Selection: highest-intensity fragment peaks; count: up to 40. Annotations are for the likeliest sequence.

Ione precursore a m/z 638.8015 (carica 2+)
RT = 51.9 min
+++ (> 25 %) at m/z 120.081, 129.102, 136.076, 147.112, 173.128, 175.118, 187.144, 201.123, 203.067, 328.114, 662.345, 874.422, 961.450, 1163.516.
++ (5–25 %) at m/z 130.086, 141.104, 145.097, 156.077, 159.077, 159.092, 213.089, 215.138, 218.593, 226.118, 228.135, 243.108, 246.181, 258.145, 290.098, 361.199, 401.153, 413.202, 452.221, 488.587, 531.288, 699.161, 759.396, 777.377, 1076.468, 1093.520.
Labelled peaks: 175.118 y1; 361.199 y2; 662.345 y5; 777.377 y6; 874.422 y7; 961.450 y8; 1076.468 y9; 1163.516 y10; 201.123 b2; 173.128 a2; 290.098 int. SDS; 159.092 imm(W)
Ranking:
1. ISDSPDGMIWR (confidence 0.99)
PTMs: none
Monoisotopic mass: 1275.5918 Da
Precursor mass error: -2.6 ppm
Matched intensity: 39%
Cleavages seen: 8 of 10
Measured neutral mass: 1275.588 Da
Residues the ladder does not order: G7-I9

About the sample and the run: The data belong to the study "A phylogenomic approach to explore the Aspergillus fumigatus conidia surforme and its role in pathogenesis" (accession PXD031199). Sample conditions: material: conidial surface peptides (trypsin shaving); medium: potato dextrose agar. Proteolysis: trypsin. Run on Q Exactive HF.